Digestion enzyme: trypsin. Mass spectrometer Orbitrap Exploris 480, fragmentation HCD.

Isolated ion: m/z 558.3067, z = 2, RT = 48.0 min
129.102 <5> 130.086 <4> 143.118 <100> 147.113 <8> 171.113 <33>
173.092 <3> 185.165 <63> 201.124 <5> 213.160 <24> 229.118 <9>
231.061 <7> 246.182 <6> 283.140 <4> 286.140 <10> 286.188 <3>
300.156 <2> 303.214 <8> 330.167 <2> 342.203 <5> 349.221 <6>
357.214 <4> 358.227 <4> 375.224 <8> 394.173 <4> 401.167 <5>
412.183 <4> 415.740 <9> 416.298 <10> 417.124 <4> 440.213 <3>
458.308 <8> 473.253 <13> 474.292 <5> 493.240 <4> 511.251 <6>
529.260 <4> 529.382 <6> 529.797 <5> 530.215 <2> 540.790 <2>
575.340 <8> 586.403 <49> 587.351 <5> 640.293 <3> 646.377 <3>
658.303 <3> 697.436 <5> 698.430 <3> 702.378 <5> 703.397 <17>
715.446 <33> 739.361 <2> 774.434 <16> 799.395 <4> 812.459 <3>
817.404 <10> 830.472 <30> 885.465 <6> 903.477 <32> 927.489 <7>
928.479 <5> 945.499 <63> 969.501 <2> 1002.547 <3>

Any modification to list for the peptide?
No modification to report.

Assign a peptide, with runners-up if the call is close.
- GLDDEGLIRK [high]

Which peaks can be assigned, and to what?
143.118 a2
945.499 y8
586.403 y5
171.113 b2
715.446 y6
830.472 y7
473.253 y8^2
416.298 y3
286.140 b3
229.118 int(LD)
415.740 y7^2
303.214 y2
147.113 y1
927.489 y8-H2O
231.061 int(DD)
529.382 y4
349.221 y6-H2O^2
928.479 y8-NH3
697.436 y6-H2O
401.167 b4
201.124 int(LD-CO)
529.797 y9^2
129.102 y1-H2O
358.227 y6^2
417.124 int(DDEG)
130.086 y1-NH3
812.459 y7-H2O
286.188 y2-NH3
300.156 int(EGL)
969.501 b9
530.215 b5

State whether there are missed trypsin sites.
The sequence shows 1: after R9.